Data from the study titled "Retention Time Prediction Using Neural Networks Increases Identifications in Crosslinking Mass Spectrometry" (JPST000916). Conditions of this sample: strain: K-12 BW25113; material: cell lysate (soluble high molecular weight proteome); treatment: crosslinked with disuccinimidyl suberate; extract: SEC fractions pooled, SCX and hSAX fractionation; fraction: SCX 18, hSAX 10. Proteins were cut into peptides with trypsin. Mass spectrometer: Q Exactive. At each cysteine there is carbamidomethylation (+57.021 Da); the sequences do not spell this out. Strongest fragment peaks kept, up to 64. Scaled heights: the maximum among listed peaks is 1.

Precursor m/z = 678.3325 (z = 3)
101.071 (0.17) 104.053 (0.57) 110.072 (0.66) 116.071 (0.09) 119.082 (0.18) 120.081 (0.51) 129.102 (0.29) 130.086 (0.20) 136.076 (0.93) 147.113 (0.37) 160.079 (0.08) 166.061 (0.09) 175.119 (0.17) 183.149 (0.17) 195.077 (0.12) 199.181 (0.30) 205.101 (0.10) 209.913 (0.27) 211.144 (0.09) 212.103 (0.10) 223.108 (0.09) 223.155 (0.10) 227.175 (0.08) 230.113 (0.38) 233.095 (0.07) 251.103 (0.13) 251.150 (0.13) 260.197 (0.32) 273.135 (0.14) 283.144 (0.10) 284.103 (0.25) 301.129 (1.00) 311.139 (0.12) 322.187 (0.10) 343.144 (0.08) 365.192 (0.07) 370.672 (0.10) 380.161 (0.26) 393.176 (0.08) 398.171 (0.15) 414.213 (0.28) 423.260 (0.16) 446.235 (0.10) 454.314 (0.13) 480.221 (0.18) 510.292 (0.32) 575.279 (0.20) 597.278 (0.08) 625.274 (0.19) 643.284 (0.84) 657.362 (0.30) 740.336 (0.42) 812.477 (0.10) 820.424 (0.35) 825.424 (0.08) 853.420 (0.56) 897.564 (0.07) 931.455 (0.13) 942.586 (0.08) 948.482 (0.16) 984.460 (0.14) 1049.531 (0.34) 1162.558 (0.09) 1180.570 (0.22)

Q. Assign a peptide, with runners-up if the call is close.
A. YHLNDPIMTQYFSYLK
Conf.: 99%

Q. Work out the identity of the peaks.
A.
m/z 101.071: immonium Q
m/z 104.053: immonium M
m/z 110.072: immonium H
m/z 120.081: immonium F
m/z 129.102: y1-H2O+
m/z 130.086: y1-NH3+
m/z 136.076: immonium Y
m/z 147.113: y1+
m/z 183.149: int. PI-CO
m/z 205.101: int. MT-CO
m/z 211.144: int. PI
m/z 212.103: int. TQ-H2O
m/z 223.108: int. SY-CO
m/z 223.155: int. HL-CO
m/z 230.113: int. TQ
m/z 233.095: int. MT
m/z 251.103: int. SY
m/z 251.150: int. HL
m/z 260.197: y2+
m/z 273.135: a2+
m/z 283.144: int. YF-CO
m/z 301.129: b2+
m/z 311.139: int. YF
m/z 365.192: int. HLN
m/z 370.672: b6++
m/z 380.161: int. YFS-H2O
m/z 393.176: int. TQY
m/z 398.171: int. YFS
m/z 414.213: b3+
m/z 423.260: y3+
m/z 480.221: int. HLND
m/z 510.292: y4+
m/z 625.274: b5-H2O+
m/z 643.284: b5+
m/z 657.362: y5+
m/z 740.336: b6+
m/z 820.424: y6+
m/z 825.424: a7+
m/z 853.420: b7+
m/z 931.455: y7-NH3+
m/z 948.482: y7+
m/z 984.460: b8+
m/z 1049.531: y8+
m/z 1162.558: y9-H2O+
m/z 1180.570: y9+

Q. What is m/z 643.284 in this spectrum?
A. m/z 643.284 is assigned as b5+, that is, the first 5 residues (YHLND), charge 1+.

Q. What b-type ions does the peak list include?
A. b2, b3, b5, b6, b7 and b8.